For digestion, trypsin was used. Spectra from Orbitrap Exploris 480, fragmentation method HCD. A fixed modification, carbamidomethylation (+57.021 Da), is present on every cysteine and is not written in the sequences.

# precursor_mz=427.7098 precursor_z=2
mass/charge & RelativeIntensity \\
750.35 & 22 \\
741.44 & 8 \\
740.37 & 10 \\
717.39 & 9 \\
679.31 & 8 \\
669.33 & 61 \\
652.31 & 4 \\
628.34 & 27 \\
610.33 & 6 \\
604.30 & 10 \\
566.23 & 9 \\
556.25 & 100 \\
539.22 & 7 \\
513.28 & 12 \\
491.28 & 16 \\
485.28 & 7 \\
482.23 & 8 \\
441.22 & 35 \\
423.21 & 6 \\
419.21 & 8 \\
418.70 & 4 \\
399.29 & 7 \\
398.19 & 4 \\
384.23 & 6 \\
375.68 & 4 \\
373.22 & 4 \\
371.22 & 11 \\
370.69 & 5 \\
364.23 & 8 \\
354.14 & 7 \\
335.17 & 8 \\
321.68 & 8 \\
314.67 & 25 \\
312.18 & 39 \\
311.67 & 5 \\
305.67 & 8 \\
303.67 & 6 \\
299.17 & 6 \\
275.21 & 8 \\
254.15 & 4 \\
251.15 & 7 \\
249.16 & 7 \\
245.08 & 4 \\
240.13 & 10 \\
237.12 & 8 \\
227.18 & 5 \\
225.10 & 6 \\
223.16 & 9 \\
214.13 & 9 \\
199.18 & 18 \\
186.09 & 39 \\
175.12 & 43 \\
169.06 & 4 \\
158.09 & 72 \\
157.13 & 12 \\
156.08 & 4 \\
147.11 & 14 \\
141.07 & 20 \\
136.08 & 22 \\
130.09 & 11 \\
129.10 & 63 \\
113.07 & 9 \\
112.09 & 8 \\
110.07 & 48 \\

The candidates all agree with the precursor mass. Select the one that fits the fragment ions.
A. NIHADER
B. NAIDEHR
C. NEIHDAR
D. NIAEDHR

It's B: NAIDEHR. How many b and y ions match? 3 for A, 10 for B, 3 for C and 6 for D.

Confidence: 99%
Labelled peaks:
- y1, 175.12
- y2, 312.18
- y3, 441.22
- y4, 556.25
- y5, 669.33
- y5^2, 335.17
- y6, 740.37
- y6^2, 370.69
- b2, 186.09
- b3, 299.17
- y3-H2O, 423.21
- y4-NH3, 539.22
- y5-NH3, 652.31
- b2-NH3, 169.06
- a2, 158.09
- prec-H2O^2, 418.70
- int DE, 245.08
- Imm-H, 110.07
- Imm-R-NH3, 112.09